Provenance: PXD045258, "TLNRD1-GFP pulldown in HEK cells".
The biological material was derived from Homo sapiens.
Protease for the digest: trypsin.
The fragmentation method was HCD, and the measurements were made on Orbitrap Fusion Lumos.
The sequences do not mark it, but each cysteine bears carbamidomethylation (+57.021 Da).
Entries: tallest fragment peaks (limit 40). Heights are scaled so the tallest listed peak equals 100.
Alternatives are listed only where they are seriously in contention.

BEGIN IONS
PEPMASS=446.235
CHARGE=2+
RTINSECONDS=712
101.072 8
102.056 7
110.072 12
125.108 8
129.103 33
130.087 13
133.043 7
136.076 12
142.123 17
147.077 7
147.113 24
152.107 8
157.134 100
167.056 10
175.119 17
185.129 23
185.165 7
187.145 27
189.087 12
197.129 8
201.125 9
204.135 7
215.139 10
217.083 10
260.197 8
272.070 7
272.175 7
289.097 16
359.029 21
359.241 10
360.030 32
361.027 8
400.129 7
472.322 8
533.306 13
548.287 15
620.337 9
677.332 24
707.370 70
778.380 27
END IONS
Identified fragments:
- y1 +K, 147.113
- y2 +L, 260.197
- y4 +CQ, 548.287
- y5 +E, 677.332
- y6 +T, 778.380
- b2 +LT, 215.139
- y1-H2O, 129.103
- y1-NH3, 130.087
- b2-H2O, 197.129
- a2, 187.145
- imm. Q, 101.072
- imm. E, 102.056
- imm. C(cam), 133.043
Peptide call: LTECQLK
Estimated confidence: very strong
Alternatives: none
Modified residues: only the fixed ones
Formula: C37H66N10O13S
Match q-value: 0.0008
Protein: Double-stranded RNA-specific adenosine deaminase (ADAR, P55265)
Position in protein: 496-502
Taxon: Homo sapiens
Residues the ladder does not order: C4-Q5